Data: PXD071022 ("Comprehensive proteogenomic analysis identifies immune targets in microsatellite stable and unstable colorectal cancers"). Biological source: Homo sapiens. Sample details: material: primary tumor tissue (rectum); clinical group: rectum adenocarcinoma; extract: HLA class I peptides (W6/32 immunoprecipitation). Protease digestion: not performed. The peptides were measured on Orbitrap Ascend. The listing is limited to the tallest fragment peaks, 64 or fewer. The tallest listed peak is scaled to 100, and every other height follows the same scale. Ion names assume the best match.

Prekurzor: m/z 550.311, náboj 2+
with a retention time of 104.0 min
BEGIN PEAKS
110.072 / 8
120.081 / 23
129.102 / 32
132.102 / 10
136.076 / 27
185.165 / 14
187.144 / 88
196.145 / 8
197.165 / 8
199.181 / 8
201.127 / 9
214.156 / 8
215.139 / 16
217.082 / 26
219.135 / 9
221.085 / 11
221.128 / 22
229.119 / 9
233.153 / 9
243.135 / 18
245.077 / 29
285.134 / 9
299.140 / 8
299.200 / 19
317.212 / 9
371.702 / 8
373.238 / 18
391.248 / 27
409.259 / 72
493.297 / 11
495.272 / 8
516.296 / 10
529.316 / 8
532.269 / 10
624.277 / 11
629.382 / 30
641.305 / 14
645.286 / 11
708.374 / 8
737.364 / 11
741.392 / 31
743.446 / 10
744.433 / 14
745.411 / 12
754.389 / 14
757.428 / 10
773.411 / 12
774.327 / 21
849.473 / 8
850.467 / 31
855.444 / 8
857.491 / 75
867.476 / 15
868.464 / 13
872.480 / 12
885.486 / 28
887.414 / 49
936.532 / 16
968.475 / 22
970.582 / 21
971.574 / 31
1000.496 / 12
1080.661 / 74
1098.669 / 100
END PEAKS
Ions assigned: 132.102 y1 +L | 233.153 y2 +T | 857.491 y7 | 243.135 b2 +IE | 754.389 b6 | 867.476 b7 +L | 741.392 y6-NH3 | 737.364 b6-NH3 | 849.473 b7-H2O | 215.139 a2 | 110.072 immonium H | 120.081 immonium F
Likeliest peptide: IEVHQFLTL [very likely, 95%]
PTMs: none
Elemental formula: C52H82N12O14
Monoisotopic mass: 1098.6073 Da
Explained intensity: 18%
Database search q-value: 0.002
Protein's organism: Homo sapiens
Residues the ladder does not order: I1-E2, V3-F6
Probable co-eluting peptide: TLQEVHFLL/2 at m/z 550.31, with 529.316 y4 | 708.374 b6 | 757.428 y6 | 855.444 b7 | 885.486 y7